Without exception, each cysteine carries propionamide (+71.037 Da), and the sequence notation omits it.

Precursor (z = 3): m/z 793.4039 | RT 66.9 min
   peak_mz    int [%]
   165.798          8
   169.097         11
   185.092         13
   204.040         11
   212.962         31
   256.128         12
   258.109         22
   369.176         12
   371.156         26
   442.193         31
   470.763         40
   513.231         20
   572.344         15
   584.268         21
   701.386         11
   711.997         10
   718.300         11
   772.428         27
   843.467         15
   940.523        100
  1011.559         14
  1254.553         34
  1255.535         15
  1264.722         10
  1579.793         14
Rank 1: [Acetyl]-AAADAAASKPNEDLAPAAEALAAAR, probability 0.99
Chemical formula: C100H164N30O37 | Share of listed intensity explained: 82% | Bond coverage: 14 of 24 | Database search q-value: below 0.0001 | Residues whose order the peaks leave open: A1-A2, S8-K9, P10-D13, A20-R25
Interpreted peaks:
940.523 y10
470.763 y10++
1254.553 b13
442.193 b5
772.428 y8
371.156 b4
258.109 int AAD
584.268 b7
513.231 b6
572.344 y6
843.467 y9
1011.559 y11
1579.793 y16
185.092 b2
256.128 b3
369.176 int PAAE
701.386 y7
169.097 int AP

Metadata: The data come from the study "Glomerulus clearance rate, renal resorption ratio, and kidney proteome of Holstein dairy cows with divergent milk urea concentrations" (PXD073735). The sample material stems from Bos taurus. Conditions of this sample: strain: German Holstein; material: kidney cortex and medulla; medium: total mixed ration, 15% crude protein. Protein cleavage by trypsin. Which instrument? Q Exactive HF.